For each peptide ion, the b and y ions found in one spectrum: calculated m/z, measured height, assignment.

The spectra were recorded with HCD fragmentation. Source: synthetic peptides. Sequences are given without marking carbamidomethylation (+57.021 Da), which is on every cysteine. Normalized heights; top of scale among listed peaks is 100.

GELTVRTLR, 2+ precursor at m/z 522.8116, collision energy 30
```
175.119	47 (y1)
187.071	25 (b2)
300.155	10 (b3)
373.238	8 (y6^2)
389.251	7 (y3)
401.203	6 (b4)
429.780	100 (y7^2)
494.301	5 (y8^2)
656.373	7 (b6)
757.420	5 (b7)
870.504	30 (b8)
```

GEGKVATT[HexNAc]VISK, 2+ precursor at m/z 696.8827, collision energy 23
```
147.113	5 (y1)
234.145	27 (y2)
347.229	10 (y3)
372.188	30 (b4)
471.256	48 (b5)
542.293	20 (b6)
575.340	10 (y9^2)
603.851	100 (y10^2)
643.341	5 (b7)
750.424	10 (y5)
851.472	17 (y6)
922.509	59 (y7)
1021.578	52 (y8)
```

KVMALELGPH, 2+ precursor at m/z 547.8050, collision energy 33
```
156.077	95 (y1)
228.171	22 (b2)
253.130	90 (y2)
310.151	100 (y3)
359.211	10 (b3)
423.235	61 (y4)
430.248	5 (b4)
543.332	5 (b5)
552.278	27 (y5)
665.362	29 (y6)
672.375	7 (b6)
736.399	39 (y7)
785.459	2 (b7)
842.480	7 (b8)
867.439	100 (y8)
966.508	32 (y9)
```

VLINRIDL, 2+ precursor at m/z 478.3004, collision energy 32
```
132.102	3 (y1)
213.160	21 (b2)
247.129	3 (y2)
372.224	1 (y6^2)
516.314	3 (y4)
596.388	4 (b5)
630.357	37 (y5)
709.472	2 (b6)
743.441	100 (y6)
824.499	3 (b7)
856.525	27 (y7)
```

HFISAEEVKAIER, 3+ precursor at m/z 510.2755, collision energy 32
```
175.119	19 (y1)
285.135	47 (b2)
304.162	7 (y2)
308.692	22 (y5^2)
343.169	1 (b6^2)
358.227	17 (y6^2)
398.219	10 (b3)
417.246	21 (y3)
422.748	4 (y7^2)
485.251	6 (b4)
487.269	6 (y8^2)
488.283	100 (y4)
522.788	11 (y9^2)
556.288	15 (b5)
556.790	5 (b10^2)
566.304	48 (y10^2)
616.378	65 (y5)
622.846	54 (y11^2)
685.330	27 (b6)
696.380	36 (y12^2)
715.446	22 (y6)
814.373	45 (b7)
844.489	15 (y7)
913.441	16 (b8)
973.531	10 (y8)
1044.568	8 (y9)
1131.600	22 (y10)
```

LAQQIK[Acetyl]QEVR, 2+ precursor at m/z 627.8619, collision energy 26
```
175.119	22 (y1)
185.128	19 (b2)
274.187	19 (y2)
313.187	26 (b3)
351.201	3 (y5^2)
403.230	21 (y3)
407.743	6 (y6^2)
441.246	28 (b4)
471.772	8 (y7^2)
531.289	51 (y4)
535.801	58 (y8^2)
554.330	20 (b5)
571.320	19 (y9^2)
701.394	100 (y5)
724.435	8 (b6)
814.478	61 (y6)
852.494	3 (b7)
942.537	65 (y7)
981.536	3 (b8)
1070.595	18 (y8)
1080.605	3 (b9)
1141.632	5 (y9)
```

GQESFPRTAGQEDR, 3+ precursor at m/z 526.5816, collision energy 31
```
175.119	7 (y1)
186.087	21 (b2)
290.146	5 (y2)
315.130	2 (b3)
419.188	1 (y3)
466.731	2 (y8^2)
515.257	39 (y9^2)
588.791	14 (y10^2)
604.269	4 (y5)
632.307	57 (y11^2)
675.306	2 (y6)
696.829	100 (y12^2)
776.353	2 (y7)
```

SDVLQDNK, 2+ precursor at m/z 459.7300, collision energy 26
```
147.113	4 (y1)
203.066	41 (b2)
261.156	20 (y2)
302.135	43 (b3)
309.166	2 (y5^2)
358.701	7 (y6^2)
376.183	19 (y3)
415.219	5 (b4)
416.214	1 (y7^2)
504.241	47 (y4)
543.277	1 (b5)
617.325	100 (y5)
716.394	57 (y6)
831.421	8 (y7)
```

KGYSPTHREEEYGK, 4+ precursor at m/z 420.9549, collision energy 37
```
147.113	50 (y1)
186.124	33 (b2)
204.134	100 (y2)
349.187	14 (b3)
349.833	7 (y8^3)
367.198	54 (y3)
383.516	3 (y9^3)
395.860	1 (b10^3)
415.867	14 (y10^3)
436.219	41 (b4)
438.874	4 (b11^3)
444.877	3 (y11^3)
455.717	14 (y7^2)
496.240	9 (y4)
499.232	3 (y12^3)
512.236	1 (b13^3)
524.246	74 (y8^2)
528.765	1 (b9^2)
533.272	5 (b5)
574.770	38 (y9^2)
593.286	7 (b10^2)
623.297	30 (y10^2)
625.283	8 (y5)
657.807	13 (b11^2)
666.813	25 (y11^2)
754.325	11 (y6)
910.427	9 (y7)
1047.485	11 (y8)
1148.533	5 (y9)
```

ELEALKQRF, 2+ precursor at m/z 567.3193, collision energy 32
```
166.086	6 (y1)
243.134	37 (b2)
289.674	5 (y4^2)
322.187	13 (y2)
346.216	8 (y5^2)
372.177	21 (b3)
381.735	27 (y6^2)
443.214	13 (b4)
446.256	44 (y7^2)
450.246	48 (y3)
484.780	39 (b8^2)
502.798	35 (y8^2)
556.298	3 (b5)
578.341	95 (y4)
691.425	71 (y5)
762.462	88 (y6)
812.451	3 (b7)
891.505	100 (y7)
1004.589	3 (y8)
```